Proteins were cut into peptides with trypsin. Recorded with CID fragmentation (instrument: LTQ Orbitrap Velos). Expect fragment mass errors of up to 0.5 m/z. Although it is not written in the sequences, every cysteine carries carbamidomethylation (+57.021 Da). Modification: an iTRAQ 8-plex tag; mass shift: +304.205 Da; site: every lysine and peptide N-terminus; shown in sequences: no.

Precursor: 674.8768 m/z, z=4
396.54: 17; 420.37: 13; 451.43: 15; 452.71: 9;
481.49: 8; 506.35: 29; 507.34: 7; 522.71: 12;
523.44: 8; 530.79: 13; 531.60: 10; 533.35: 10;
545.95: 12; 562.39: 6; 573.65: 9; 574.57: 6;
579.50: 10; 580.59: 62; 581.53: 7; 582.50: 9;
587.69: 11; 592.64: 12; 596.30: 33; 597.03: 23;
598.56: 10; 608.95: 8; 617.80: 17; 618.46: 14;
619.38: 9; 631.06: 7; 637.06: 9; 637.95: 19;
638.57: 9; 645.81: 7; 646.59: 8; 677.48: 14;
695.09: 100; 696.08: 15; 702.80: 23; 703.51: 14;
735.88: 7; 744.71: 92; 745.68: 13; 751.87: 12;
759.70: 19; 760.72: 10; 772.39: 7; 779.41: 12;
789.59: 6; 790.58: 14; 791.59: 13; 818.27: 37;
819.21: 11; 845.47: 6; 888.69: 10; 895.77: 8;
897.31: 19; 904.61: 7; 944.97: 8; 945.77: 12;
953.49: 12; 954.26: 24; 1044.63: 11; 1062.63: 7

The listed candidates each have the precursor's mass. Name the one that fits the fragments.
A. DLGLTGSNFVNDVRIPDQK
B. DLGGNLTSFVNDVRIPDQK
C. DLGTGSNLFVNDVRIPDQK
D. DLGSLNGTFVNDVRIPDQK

D, namely DLGSLNGTFVNDVRIPDQK. For the b and y ions, the match counts are 21 for A, 22 for B, 20 for C and 24 for D.

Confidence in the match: very strong
What each peak is: b1 = 420.37, y1 = 451.43, b2 = 533.35, y2 = 579.50, y7(2+) = 580.59, b9-H2O(2+) = 596.30, y8(2+) = 637.95, b4 = 677.48, y9(2+) = 695.09, y10(2+) = 744.71, b5 = 790.58, y4 = 791.59, y11(2+) = 818.27, y13(2+) or b14(2+) = 897.31, y14(2+) = 954.26, b8-H2O = 1044.63, b8 = 1062.63